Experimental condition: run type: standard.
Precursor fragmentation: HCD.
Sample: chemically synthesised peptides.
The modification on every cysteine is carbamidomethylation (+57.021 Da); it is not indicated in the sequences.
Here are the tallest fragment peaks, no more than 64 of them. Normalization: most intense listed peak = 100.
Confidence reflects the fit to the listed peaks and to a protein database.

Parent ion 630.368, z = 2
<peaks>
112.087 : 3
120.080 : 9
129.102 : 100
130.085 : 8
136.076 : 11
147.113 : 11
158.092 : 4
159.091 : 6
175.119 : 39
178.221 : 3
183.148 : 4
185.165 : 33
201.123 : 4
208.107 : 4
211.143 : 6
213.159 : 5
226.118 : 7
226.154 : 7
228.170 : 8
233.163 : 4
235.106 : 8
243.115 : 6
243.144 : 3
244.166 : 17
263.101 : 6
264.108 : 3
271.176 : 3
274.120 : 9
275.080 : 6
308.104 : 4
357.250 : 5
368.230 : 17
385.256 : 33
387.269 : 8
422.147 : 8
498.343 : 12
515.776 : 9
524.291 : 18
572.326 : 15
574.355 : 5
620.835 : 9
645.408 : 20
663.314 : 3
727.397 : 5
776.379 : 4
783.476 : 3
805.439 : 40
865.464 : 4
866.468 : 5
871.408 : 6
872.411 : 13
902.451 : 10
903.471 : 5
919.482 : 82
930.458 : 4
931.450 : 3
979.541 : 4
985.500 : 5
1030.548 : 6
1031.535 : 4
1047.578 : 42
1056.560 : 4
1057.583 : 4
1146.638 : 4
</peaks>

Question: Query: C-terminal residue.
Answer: Arginine [R].

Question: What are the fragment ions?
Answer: 175.119 y1 +R, 385.256 y3 +PL, 498.343 y4 +L, 645.408 y5 +F, 805.439 y6 +C, 919.482 y7 +N, 1047.578 y8 +K, 524.291 y8++, 1146.638 y9 +V, 213.159 b2 +LV, 158.092 y1-NH3, 271.176 y2-NH3, 368.230 y3-NH3, 902.451 y7-NH3, 1030.548 y8-NH3, 515.776 y8-NH3++, 185.165 a2, 183.148 int LP-CO, 211.143 int LP, 228.170 int VK, 243.144 int KN, 275.080 int NC, 308.104 int CF, 422.147 int NCF, 112.087 Imm-R-NH3, 120.080 Imm-F

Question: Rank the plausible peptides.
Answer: LVKNCFLPLR
Probability: 0.99
Close rivals: n/a

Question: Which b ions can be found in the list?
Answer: b2.

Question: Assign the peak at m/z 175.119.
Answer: It is y1 at m/z 175.119: the last residue (R), charge 1+.